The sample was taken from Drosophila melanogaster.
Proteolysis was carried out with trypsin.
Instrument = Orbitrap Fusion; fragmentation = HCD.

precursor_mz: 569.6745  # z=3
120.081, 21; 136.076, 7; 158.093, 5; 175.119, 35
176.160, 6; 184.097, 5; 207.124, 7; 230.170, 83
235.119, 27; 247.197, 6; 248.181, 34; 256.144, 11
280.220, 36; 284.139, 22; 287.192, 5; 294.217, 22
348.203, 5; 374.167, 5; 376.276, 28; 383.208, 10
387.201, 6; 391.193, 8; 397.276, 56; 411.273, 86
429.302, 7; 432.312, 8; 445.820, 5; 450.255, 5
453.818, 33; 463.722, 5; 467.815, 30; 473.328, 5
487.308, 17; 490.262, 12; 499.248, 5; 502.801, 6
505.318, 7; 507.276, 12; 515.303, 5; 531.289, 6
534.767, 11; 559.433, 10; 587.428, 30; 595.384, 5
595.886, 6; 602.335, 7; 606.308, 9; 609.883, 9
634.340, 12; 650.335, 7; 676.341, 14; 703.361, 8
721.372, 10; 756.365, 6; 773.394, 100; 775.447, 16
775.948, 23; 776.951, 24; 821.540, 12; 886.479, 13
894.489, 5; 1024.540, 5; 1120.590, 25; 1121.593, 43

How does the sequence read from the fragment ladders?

A neutral mass of 1706.002 Da follows from the precursor at m/z 569.6745 with charge 3+.

The y-ion series, read from the C-terminus, with a start of 19.018 (water plus a proton):
y1 175.119: +156.101 = R
y3 391.193: +216.074 = a gap (could be C + L/I, or D + T, or E + S, in either order)
y4 490.262: +99.069 = V
y5 676.341: +186.079 = W
y6 773.394: +97.053 = P
y7 886.479: +113.085 = L/I
y9 1120.590: +234.111 = a gap (could be A + Y, or F + S, or H + P, in either order)
Spacing between the final y ion and MH+: 586.42 = K(+229.16) with the terminal +229.16

b-ion series, N-terminus onward, starting at 1.007 (a proton):
b1 587.428: +586.421 = K(+229.16) with the terminal +229.16
b3 821.540: +234.112 = a gap (could be A + Y, or F + S, or H + P, in either order)

Combined: (+229.16)-K(+229.16)[gap 234.112]LPWV[gap 216.074]R. These steps give only the mass of each gap. L stands for leucine or isoleucine, which have the same mass.

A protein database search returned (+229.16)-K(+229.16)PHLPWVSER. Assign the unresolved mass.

234.112: PH, 234.112 by calculation
216.074: SE, 216.075 by calculation
Calculated mass 1706.003 Da; observed 1706.002 Da.

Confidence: 99%
Annotation:
y1-NH3	158.09
y1	175.12
cleaved tag	230.17
b1 2+	294.22
internal-PHL	348.20
y3-NH3	374.17
internal-PWV	383.21
y6 2+	387.20
y3	391.19
b3 2+	411.27
b4 2+	467.82
y4	490.26
a1	559.43
b1	587.43
y5	676.34
y6-NH3	756.37
y6	773.39
b3	821.54
y7	886.48
y9	1120.59